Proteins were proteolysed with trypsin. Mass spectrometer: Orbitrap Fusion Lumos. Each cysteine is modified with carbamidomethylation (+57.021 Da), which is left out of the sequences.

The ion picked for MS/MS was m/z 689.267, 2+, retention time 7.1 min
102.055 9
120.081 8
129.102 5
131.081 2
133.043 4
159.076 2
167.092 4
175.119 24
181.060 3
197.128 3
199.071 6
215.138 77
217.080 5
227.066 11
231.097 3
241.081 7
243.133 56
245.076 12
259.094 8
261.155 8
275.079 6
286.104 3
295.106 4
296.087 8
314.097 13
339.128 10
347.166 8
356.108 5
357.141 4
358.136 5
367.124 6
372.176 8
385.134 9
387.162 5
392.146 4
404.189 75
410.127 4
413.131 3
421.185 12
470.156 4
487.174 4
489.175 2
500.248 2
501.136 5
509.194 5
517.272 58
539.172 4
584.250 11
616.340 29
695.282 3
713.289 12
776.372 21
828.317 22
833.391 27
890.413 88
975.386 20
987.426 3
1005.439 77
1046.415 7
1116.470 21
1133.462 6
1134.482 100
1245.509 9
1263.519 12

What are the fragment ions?
261.155 y2
421.185 y3
584.250 y4
713.289 y5
828.317 y6
975.386 y7
1046.415 y8
1133.462 y9
245.076 b2
129.102 y1-H2O
695.282 y5-H2O
227.066 b2-H2O
314.097 b3-H2O
385.134 b4-H2O
102.055 a1
217.080 a2
120.081 imm(F)
133.043 imm(C(cam))

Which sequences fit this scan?
EDSAFDEYCNK
Conf.: secure, 99%
Other candidates: none

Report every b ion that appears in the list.
b2.

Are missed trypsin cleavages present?
No.